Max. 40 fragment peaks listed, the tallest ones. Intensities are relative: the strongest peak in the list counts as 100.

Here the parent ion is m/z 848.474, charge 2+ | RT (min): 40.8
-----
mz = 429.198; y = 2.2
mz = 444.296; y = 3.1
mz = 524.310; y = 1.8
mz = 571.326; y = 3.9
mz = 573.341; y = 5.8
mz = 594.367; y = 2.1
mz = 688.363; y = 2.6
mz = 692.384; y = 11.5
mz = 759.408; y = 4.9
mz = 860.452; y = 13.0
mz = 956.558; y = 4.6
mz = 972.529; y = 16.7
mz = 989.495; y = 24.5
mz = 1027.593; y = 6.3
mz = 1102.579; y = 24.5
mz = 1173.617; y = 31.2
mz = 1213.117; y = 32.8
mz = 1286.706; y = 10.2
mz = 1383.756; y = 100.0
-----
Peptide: AAGLPLAIETADEGLVR
ID confidence: 99%
Runners-up: none
Theoretical neutral mass: 1694.9203 Da | Cleavages seen: 10 of 16 | Measured neutral mass: 1694.933 Da | Cleavage: one end was not made by the enzyme | Residues whose order the peaks leave open: A1-L4, G14-R17
Fragment matches:
-----
mz = 429.198; y = 2.2; assignment = ?
mz = 444.296; y = 3.1; assignment = y4
mz = 524.310; y = 1.8; assignment = internal PLAIE
mz = 571.326; y = 3.9; assignment = ?
mz = 573.341; y = 5.8; assignment = y5
mz = 594.367; y = 2.1; assignment = b7
mz = 688.363; y = 2.6; assignment = y6
mz = 692.384; y = 11.5; assignment = y13^2
mz = 759.408; y = 4.9; assignment = y7
mz = 860.452; y = 13.0; assignment = y8
mz = 956.558; y = 4.6; assignment = ?
mz = 972.529; y = 16.7; assignment = ?
mz = 989.495; y = 24.5; assignment = y9
mz = 1027.593; y = 6.3; assignment = ?
mz = 1102.579; y = 24.5; assignment = y10
mz = 1173.617; y = 31.2; assignment = y11
mz = 1213.117; y = 32.8; assignment = ?
mz = 1286.706; y = 10.2; assignment = y12
mz = 1383.756; y = 100.0; assignment = y13
-----

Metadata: Species sampled: Arabidopsis thaliana. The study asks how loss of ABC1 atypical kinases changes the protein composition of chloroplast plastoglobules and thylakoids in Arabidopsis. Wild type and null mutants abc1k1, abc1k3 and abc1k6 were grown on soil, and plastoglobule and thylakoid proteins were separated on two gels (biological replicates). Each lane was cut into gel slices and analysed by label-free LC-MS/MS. Conditions of this sample: strain: Col-0; time: 2.5 weeks growth; medium: soil, 16 hour photoperiod. Peptides were produced with trypsin as the protease. The data come from Q Exactive.